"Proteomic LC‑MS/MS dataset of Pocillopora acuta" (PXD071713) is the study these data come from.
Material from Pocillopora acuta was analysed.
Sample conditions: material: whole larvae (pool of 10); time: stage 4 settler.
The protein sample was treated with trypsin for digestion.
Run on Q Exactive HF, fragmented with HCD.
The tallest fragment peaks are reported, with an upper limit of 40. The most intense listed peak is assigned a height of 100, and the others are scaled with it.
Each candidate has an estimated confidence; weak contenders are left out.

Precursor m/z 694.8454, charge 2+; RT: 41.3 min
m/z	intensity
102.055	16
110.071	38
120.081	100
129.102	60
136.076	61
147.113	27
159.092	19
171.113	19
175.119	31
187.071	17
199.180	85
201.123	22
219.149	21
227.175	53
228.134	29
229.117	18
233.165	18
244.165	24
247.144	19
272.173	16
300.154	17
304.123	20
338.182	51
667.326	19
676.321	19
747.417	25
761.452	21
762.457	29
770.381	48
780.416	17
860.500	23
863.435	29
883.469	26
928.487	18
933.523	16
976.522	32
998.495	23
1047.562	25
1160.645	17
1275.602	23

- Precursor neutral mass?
  1387.676 Da, calculated as (m/z − 1.00728) × 2.

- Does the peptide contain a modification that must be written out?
  Modifications to report: none.

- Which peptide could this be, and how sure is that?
  IGGYDLGFLDYR (confidence 0.99)

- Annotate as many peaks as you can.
  120.081: immonium F, 136.076: immonium Y, 171.113: b2, 175.119: y1, 228.134: b3, 338.182: y2, 770.381: y6, 883.469: y7, 998.495: y8, 1275.602: y11

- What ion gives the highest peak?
  You are looking at immonium F at m/z 120.081, which corresponds to the immonium ion of phenylalanine.